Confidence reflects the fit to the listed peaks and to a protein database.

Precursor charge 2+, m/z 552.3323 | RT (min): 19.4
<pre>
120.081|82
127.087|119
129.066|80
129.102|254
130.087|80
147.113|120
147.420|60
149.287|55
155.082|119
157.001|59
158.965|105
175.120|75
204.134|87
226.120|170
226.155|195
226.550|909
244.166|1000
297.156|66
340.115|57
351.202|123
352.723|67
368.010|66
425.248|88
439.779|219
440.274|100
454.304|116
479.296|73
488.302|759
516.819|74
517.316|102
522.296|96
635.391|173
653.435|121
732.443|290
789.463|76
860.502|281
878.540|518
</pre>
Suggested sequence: AGPPQAKPIPK
Probability correct: 99%
Mods: none
Theoretical neutral mass: 1102.6499 Da
Cleavages seen: 7 of 10
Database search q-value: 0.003
Residues the ladder does not order: P4-Q5, A6-K7, P8-I9
Identified fragments:
- internal-GP-CO, 127.087
- b2, 129.066
- y1-H2O, 129.102
- y1-NH3, 130.087
- y1, 147.113
- internal-GP, 155.082
- b3, 226.120
- y2-H2O, 226.155
- y2, 244.166
- internal-PQA, 297.156
- y8++, 439.779
- y4, 454.304
- y9++, 488.302
- y10++, 516.819
- internal-PQAKPI, 635.391
- y6, 653.435
- b9, 860.502
- y8, 878.540

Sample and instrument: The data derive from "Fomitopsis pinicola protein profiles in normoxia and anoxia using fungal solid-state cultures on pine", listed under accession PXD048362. Organism: Fomitopsis pinicola. Shotgun proteomics compared the brown-rot fungus Fomitopsis pinicola grown in solid-state culture on pine wood under normoxia (air) and anoxia (nitrogen). The aim was to characterise the molecular changes, including wood-degrading enzymes, induced by each atmosphere. Peptides were produced with trypsin as the protease. The data come from Orbitrap Exploris 480.